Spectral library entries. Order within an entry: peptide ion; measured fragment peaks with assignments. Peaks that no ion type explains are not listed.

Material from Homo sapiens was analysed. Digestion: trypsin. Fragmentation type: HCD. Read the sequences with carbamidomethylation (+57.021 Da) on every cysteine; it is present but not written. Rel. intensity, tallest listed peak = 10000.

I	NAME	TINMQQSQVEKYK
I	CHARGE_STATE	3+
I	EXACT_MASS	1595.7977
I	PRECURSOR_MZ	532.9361
129.102 = 1006 (y(1)-18)
130.086 = 336 (y(1)-17)
136.075 = 229 (imm. Y)
147.112 = 580 (y(1))
187.143 = 10000 (a(2))
215.138 = 1000 (b(2))
216.097 = 221 (internal-QS)
218.095 = 610 (internal-NM-28)
246.089 = 412 (internal-NM)
257.123 = 225 (internal-QQ)
260.106 = 241 (internal-MQ)
292.164 = 333 (y(2)-18)
310.174 = 974 (y(2))
329.180 = 302 (b(3))
374.147 = 543 (internal-NMQ)
420.260 = 185 (y(3)-18)
438.269 = 651 (y(3))
549.301 = 229 (y(4)-18)
560.291 = 428 (y(9)-18^2+)
560.786 = 690 (y(9)-17^2+)
567.311 = 584 (y(4))
569.295 = 205 (y(9)^2+)
634.814 = 369 (y(10)^2+)
666.382 = 504 (y(5))
683.326 = 384 (y(11)-17^2+)
691.836 = 1292 (y(11)^2+)
692.338 = 1500 (y(11)^2+ isotope)
794.436 = 188 (y(6))
881.467 = 1271 (y(7))
992.500 = 619 (y(8)-17)
1009.526 = 508 (y(8))
1120.566 = 331 (y(9)-17)
1137.582 = 262 (y(9))
Confidence in the match: 0.99

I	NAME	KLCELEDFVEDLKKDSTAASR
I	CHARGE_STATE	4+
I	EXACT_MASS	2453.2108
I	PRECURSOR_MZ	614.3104
120.081 = 9708 (imm. F)
175.119 = 2358 (y(1))
201.124 = 1966 (internal-VE-28)
227.067 = 1782 (internal-ED-18)
229.118 = 849 (internal-VE)
242.187 = 1946 (b(2))
245.076 = 3515 (internal-ED)
262.085 = 1079 (internal-CE-28)
262.151 = 841 (y(2))
274.122 = 834 (internal-LC)
290.080 = 2382 (internal-CE)
333.188 = 2904 (y(3))
344.144 = 2352 (internal-VED)
402.217 = 1594 (b(3))
403.165 = 2522 (internal-LCE)
404.226 = 2629 (y(4))
418.218 = 1069 (y(8)^2+)
482.264 = 3623 (y(9)^2+)
491.213 = 816 (internal-EDFV)
505.277 = 1495 (y(5))
531.260 = 3316 (b(4))
538.806 = 3038 (y(10)^2+)
592.305 = 4205 (y(6))
596.318 = 3266 (y(11)^2+)
616.350 = 664 (a(5))
626.334 = 891 (b(5)-18)
644.341 = 3509 (b(5))
651.836 = 3713 (y(12)-18^2+)
660.841 = 9544 (y(12)^2+)
707.331 = 8146 (y(7))
710.376 = 5605 (y(13)^2+)
773.388 = 2149 (b(6))
783.914 = 1794 (y(14)^2+)
835.425 = 10000 (y(8))
841.430 = 1443 (y(15)^2+)
841.925 = 2060 (y(15)^2+ isotope)
870.406 = 1004 (b(7)-18)
888.413 = 9854 (b(7))
963.518 = 2088 (y(9))
1035.481 = 3936 (b(8))
Confidence in the match: 0.99

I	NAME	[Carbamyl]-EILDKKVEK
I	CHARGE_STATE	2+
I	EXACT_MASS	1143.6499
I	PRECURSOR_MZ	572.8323
129.102 = 5493 (y(1)-18)
130.086 = 1501 (y(1)-17)
145.061 = 2308 (a(1))
147.113 = 2634 (y(1))
173.056 = 10000 (b(1))
199.181 = 847 (internal-IL-28)
227.175 = 390 (internal-IL)
229.117 = 460 (internal-LD)
244.129 = 1177 (internal-DK)
257.197 = 562 (internal-KK)
258.145 = 2502 (a(2))
276.155 = 1538 (y(2))
286.140 = 3552 (b(2))
342.203 = 697 (internal-ILD)
356.265 = 553 (internal-KKV)
357.213 = 1158 (y(3)-18)
372.225 = 1122 (internal-DKK)
373.723 = 398 (y(6)^2+)
375.224 = 1646 (y(3))
421.261 = 615 (y(7)-18^2+)
430.265 = 1936 (y(7)^2+)
471.292 = 1270 (internal-DKKV)
477.803 = 478 (y(8)-18^2+)
485.308 = 2130 (y(4)-18)
486.808 = 1517 (y(8)^2+)
503.319 = 2351 (y(4))
563.829 = 471 (prec-18^2+)
564.318 = 960 (prec-17^2+)
613.404 = 520 (y(5)-18)
631.414 = 2905 (y(5))
728.430 = 643 (y(6)-18)
746.441 = 4846 (y(6))
770.444 = 450 (b(6))
841.514 = 795 (y(7)-18)
852.485 = 449 (b(7)-17)
859.524 = 5093 (y(7))
869.510 = 536 (b(7))
972.611 = 1206 (y(8))
Confidence in the match: 0.99

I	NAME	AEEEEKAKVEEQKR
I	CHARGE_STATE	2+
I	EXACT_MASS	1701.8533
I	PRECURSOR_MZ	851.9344
173.092 = 1128 (a(2))
175.119 = 3085 (y(1))
201.087 = 3279 (b(2))
240.134 = 2161 (internal-EK-18)
241.082 = 973 (internal-EE-18)
258.145 = 634 (internal-EK)
259.092 = 1929 (internal-EE)
303.214 = 603 (y(2))
312.119 = 536 (b(3)-18)
328.234 = 368 (internal-KAK)
330.129 = 2217 (b(3))
370.124 = 791 (internal-EEE-18)
388.135 = 1482 (internal-EEE)
431.177 = 635 (a(4))
431.272 = 1554 (y(3))
441.162 = 707 (b(4)-18)
459.171 = 2325 (b(4))
558.329 = 1875 (y(9)^2+)
560.218 = 455 (a(5))
560.314 = 1821 (y(4))
588.214 = 1162 (b(5))
613.845 = 754 (y(10)-18^2+)
622.851 = 1740 (y(10)^2+)
678.367 = 704 (y(11)-18^2+)
687.372 = 1446 (y(11)^2+)
689.357 = 3567 (y(5))
716.308 = 673 (b(6))
742.889 = 661 (y(12)-18^2+)
743.387 = 773 (y(12)-17^2+)
751.893 = 3088 (y(12)^2+)
769.335 = 1218 (b(7)-18)
787.347 = 2494 (b(7))
788.425 = 5635 (y(6))
807.909 = 339 (y(13)-17^2+)
816.415 = 773 (y(13)^2+)
842.929 = 1330 (prec-18^2+)
843.428 = 2160 (prec-17^2+)
899.496 = 368 (y(7)-17)
915.443 = 813 (b(8))
916.520 = 7176 (y(7))
970.531 = 676 (y(8)-17)
987.557 = 10000 (y(8))
996.497 = 620 (b(9)-18)
1014.510 = 839 (b(9))
1098.626 = 379 (y(9)-17)
1115.652 = 4299 (y(9))
1143.551 = 591 (b(10))
1244.696 = 2097 (y(10))
1272.592 = 502 (b(11))
1373.740 = 1022 (y(11))
1502.784 = 533 (y(12))
1528.753 = 822 (b(13))
Confidence in the match: 0.99

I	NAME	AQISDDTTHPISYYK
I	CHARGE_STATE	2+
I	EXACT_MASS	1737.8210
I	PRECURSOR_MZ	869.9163
110.071 = 336 (imm. H)
129.102 = 862 (y(1)-18)
130.085 = 695 (y(1)-17)
136.075 = 968 (imm. Y)
147.112 = 1647 (y(1))
172.107 = 376 (a(2))
183.075 = 2389 (b(2)-17)
200.102 = 10000 (b(2))
201.123 = 678 (internal-IS)
310.175 = 1414 (y(2))
313.185 = 1163 (b(3))
431.177 = 343 (internal-ISDD)
473.238 = 456 (y(3))
560.269 = 1384 (y(4))
713.824 = 1370 (y(12)^2+)
770.403 = 4724 (y(6))
907.464 = 742 (y(7))
951.416 = 394 (b(9)-18)
969.417 = 717 (b(9))
1008.512 = 544 (y(8))
1109.551 = 450 (y(9))
1179.565 = 354 (b(11))
1224.587 = 647 (y(10))
1339.622 = 631 (y(11))
1426.641 = 1978 (y(12))
1539.728 = 774 (y(13))
Confidence in the match: 0.99